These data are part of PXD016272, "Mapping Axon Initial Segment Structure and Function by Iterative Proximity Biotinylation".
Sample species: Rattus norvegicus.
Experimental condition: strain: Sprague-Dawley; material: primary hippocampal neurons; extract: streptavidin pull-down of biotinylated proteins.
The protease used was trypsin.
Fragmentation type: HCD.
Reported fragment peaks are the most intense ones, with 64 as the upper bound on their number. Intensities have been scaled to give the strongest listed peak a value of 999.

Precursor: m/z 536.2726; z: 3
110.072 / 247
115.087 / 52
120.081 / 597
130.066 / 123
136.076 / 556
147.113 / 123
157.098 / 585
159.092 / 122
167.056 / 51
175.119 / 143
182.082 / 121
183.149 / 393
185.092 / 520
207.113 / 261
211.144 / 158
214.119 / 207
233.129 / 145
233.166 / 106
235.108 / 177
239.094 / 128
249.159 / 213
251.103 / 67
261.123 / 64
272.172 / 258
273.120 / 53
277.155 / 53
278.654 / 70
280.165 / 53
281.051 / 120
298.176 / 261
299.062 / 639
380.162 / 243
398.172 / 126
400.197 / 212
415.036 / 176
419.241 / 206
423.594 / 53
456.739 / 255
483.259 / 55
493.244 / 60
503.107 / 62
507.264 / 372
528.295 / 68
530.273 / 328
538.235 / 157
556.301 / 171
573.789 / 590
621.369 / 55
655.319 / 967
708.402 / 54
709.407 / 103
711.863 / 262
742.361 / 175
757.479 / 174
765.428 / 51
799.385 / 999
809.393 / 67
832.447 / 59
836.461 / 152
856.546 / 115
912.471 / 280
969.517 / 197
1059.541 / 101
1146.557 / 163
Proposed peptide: SPIYSFIGGEHFPR (almost certain, 99%)
Modifications: none
Monoisotopic mass: 1605.7940 Da
Order taken from the database: G9-E10
Peak assignments:
110.072 / 247 [imm(H)]
115.087 / 52 [n/a]
120.081 / 597 [imm(F)]
130.066 / 123 [n/a]
136.076 / 556 [imm(Y)]
147.113 / 123 [n/a]
157.098 / 585 [a2]
159.092 / 122 [n/a]
167.056 / 51 [n/a]
175.119 / 143 [y1]
182.082 / 121 [n/a]
183.149 / 393 [int(PI-28)]
185.092 / 520 [b2]
207.113 / 261 [int(SF-28)]
211.144 / 158 [int(PI)]
214.119 / 207 [n/a]
233.129 / 145 [n/a]
233.166 / 106 [n/a]
235.108 / 177 [int(SF)]
239.094 / 128 [n/a]
249.159 / 213 [int(IY-28)]
251.103 / 67 [int(YS)]
261.123 / 64 [n/a]
272.172 / 258 [y2]
273.120 / 53 [n/a]
277.155 / 53 [int(IY)]
278.654 / 70 [y4^2]
280.165 / 53 [b3-18]
281.051 / 120 [n/a]
298.176 / 261 [b3]
299.062 / 639 [n/a]
380.162 / 243 [int(YSF-18)]
398.172 / 126 [int(YSF)]
400.197 / 212 [y7^2]
415.036 / 176 [n/a]
419.241 / 206 [y3]
423.594 / 53 [n/a]
456.739 / 255 [y8^2]
483.259 / 55 [n/a]
493.244 / 60 [n/a]
503.107 / 62 [n/a]
507.264 / 372 [y13^3]
528.295 / 68 [n/a]
530.273 / 328 [y9^2]
538.235 / 157 [n/a]
556.301 / 171 [y4]
573.789 / 590 [y10^2]
621.369 / 55 [n/a]
655.319 / 967 [y11^2]
708.402 / 54 [n/a]
709.407 / 103 [n/a]
711.863 / 262 [y12^2]
742.361 / 175 [y6]
757.479 / 174 [n/a]
765.428 / 51 [n/a]
799.385 / 999 [y7]
809.393 / 67 [n/a]
832.447 / 59 [n/a]
836.461 / 152 [n/a]
856.546 / 115 [n/a]
912.471 / 280 [y8]
969.517 / 197 [n/a]
1059.541 / 101 [y9]
1146.557 / 163 [n/a]